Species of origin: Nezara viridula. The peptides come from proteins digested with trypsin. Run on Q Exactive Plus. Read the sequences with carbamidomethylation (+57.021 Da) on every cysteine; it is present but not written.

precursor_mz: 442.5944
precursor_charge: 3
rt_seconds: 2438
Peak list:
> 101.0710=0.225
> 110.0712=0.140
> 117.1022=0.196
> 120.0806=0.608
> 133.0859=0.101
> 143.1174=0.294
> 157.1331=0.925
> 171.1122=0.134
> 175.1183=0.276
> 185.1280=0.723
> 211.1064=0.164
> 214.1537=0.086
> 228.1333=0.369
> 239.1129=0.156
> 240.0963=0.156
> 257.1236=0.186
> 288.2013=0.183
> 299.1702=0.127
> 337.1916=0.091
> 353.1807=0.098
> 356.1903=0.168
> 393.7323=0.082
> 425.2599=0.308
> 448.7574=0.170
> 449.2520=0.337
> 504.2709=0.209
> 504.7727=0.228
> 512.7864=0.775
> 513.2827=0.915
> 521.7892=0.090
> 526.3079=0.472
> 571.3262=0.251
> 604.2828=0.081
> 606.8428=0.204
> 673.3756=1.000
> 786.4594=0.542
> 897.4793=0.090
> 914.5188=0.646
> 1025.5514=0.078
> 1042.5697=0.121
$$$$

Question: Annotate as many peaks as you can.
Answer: 175.1183: y1, 288.2013: y2, 425.2599: y3, 526.3079: y4, 673.3756: y5, 337.1916: y5²⁺, 786.4594: y6, 393.7323: y6²⁺, 914.5188: y7, 1042.5697: y8, 521.7892: y8²⁺, 571.3262: y9²⁺, 606.8428: y10²⁺, 185.1280: b2, 448.7574: y7-H2O²⁺, 449.2520: y7-NH3²⁺, 1025.5514: y8-NH3, 512.7864: y8-H2O²⁺, 513.2827: y8-NH3²⁺, 157.1331: a2, 143.1174: AV-CO internal, 171.1122: AV internal, 228.1333: VQ internal, 239.1129: TH internal, 257.1236: QQ internal, 299.1702: AVQ internal, 356.1903: VQQ internal, 101.0710: Imm-Q, 110.0712: Imm-H, 120.0806: Imm-F

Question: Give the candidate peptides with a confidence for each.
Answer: LAVQQIFTHLR (confidence 0.99)